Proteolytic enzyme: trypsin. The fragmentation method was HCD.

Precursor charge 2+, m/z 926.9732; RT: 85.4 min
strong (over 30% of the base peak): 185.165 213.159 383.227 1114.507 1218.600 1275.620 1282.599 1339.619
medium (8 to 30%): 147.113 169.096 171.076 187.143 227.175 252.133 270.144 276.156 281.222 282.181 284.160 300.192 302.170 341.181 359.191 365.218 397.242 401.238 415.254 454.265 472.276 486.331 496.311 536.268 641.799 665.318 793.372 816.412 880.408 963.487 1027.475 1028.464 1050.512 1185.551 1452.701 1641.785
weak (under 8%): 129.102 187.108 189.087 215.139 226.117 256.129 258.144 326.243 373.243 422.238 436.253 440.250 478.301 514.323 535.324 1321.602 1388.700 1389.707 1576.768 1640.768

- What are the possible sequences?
  IVSTLGPASFSQEM[Oxidation]IEK
Estimated confidence: almost certain

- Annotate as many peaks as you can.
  [(129.10, "y1-H2O"), (147.11, "y1"), (169.10, "int(PA)"), (171.08, "int(ST-H2O)"), (185.17, "a2"), (187.11, "int(VS)"), (187.14, "int(TL-CO)"), (189.09, "int(ST)"), (213.16, "b2"), (215.14, "int(TL)"), (226.12, "int(GPA)"), (256.13, "int(PAS)"), (258.14, "y2-H2O"), (276.16, "y2"), (282.18, "b3-H2O"), (284.16, "int(STL-H2O)"), (300.19, "b3"), (302.17, "int(STL)"), (359.19, "int(STLG)"), (373.24, "a4"), (383.23, "b4-H2O"), (401.24, "b4"), (472.28, "y4-CH4SO"), (486.33, "a5"), (496.31, "b5-H2O"), (514.32, "b5"), (536.27, "y4"), (641.80, "y11++"), (665.32, "y5"), (793.37, "y6"), (816.41, "y7-CH4SO"), (880.41, "y7"), (1027.48, "y8"), (1050.51, "y9-CH4SO"), (1114.51, "y9"), (1185.55, "y10"), (1218.60, "y11-CH4SO"), (1275.62, "y12-CH4SO"), (1282.60, "y11"), (1321.60, "y12-H2O"), (1339.62, "y12"), (1388.70, "y13-CH4SO"), (1389.71, "y13-CH4SO iso1"), (1452.70, "y13"), (1640.77, "y15"), (1641.79, "y15 iso1")]